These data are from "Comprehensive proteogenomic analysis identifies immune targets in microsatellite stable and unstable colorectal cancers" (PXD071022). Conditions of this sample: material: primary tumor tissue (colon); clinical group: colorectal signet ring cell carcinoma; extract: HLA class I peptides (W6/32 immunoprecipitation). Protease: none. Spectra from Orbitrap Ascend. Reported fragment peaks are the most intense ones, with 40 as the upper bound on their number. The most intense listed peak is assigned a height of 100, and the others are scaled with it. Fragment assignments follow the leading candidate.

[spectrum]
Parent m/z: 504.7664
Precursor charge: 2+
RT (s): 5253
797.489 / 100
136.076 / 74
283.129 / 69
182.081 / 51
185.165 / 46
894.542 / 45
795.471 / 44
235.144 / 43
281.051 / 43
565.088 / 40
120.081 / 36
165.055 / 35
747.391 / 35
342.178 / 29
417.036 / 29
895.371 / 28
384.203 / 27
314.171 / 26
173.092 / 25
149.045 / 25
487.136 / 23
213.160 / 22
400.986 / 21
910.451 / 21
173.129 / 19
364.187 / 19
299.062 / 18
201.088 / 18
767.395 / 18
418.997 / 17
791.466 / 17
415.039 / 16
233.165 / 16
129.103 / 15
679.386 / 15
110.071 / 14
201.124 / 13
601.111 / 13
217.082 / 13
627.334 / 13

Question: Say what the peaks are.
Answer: 182.081 is y(1); 283.129 is y(2); 201.088 is b(2); 314.171 is b(3); 627.334 is b(6); 364.187 is y(3)-H2O; 173.092 is a(2); 136.076 is imm Y

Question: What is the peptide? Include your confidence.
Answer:
1) AEILEAVTY [secure]

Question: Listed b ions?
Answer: b2, b3 and b6.

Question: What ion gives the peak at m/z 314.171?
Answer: The ion at m/z 314.171 is b(3), corresponding to the first 3 residues (AEI), charge 1+.